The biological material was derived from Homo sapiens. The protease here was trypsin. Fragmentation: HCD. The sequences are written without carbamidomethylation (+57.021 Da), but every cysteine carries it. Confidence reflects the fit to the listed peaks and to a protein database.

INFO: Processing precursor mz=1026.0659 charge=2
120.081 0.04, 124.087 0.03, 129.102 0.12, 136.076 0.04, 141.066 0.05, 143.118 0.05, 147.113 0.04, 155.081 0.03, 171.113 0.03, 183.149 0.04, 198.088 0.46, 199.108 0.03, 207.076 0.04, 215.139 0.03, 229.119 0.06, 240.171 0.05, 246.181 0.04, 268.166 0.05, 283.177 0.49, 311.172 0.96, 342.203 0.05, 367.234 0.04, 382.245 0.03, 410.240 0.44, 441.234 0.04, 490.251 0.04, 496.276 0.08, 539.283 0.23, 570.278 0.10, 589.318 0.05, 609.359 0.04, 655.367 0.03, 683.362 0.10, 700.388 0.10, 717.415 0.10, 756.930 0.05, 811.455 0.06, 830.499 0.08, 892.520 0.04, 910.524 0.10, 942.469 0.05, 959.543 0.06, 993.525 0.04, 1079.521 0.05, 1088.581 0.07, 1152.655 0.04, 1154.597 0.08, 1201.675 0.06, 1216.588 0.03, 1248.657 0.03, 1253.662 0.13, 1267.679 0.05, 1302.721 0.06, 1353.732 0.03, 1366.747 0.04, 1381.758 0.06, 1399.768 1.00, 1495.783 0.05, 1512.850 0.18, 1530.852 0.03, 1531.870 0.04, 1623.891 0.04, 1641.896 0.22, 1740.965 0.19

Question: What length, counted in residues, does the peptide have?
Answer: Length: 18 residues.

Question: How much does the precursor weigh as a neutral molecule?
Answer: With 1.00728 as the proton mass, (m/z − 1.00728) × 2 = 2050.117 Da.

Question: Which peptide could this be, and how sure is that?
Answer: [Carbamyl]-PGIVELPTLEELKVDEVK
Probability: 0.99

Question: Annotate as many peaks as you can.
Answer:
y1 147.113
y2 246.181
y4 490.251
y5 589.318
y6 717.415
y7 830.499
y8 959.543
y9 1088.581
y10 1201.675
y11 1302.721
y12 1399.768
y12(2+) 700.388
y13 1512.850
y13(2+) 756.930
y14 1641.896
y15 1740.965
b1 141.066
b2 198.088
b3 311.172
b4 410.240
b5 539.283
y1-H2O 129.102
y12-H2O 1381.758
y14-H2O 1623.891
a3 283.177
a4 382.245
internal GI-CO 143.118
internal GI 171.113
internal PT 199.108
internal TL 215.139
internal VE 229.119
internal IVE 342.203
internal ELPT 441.234
internal PTLEE 570.278
internal PTLEEL 683.362

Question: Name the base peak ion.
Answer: Ion: y12. m/z: 1399.768. Corresponds to the last 12 residues (PTLEELKVDEVK), charge 1+.

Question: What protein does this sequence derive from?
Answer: NADH dehydrogenase [ubiquinone] 1 alpha subcomplex subunit 8 (NDUFA8, P51970), residues 2 to 19.

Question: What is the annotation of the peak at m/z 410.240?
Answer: The signal at m/z 410.240 corresponds to b4, namely the first 4 residues (PGIV), charge 1+.

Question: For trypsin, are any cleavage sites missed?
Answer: 1 in total, after K13.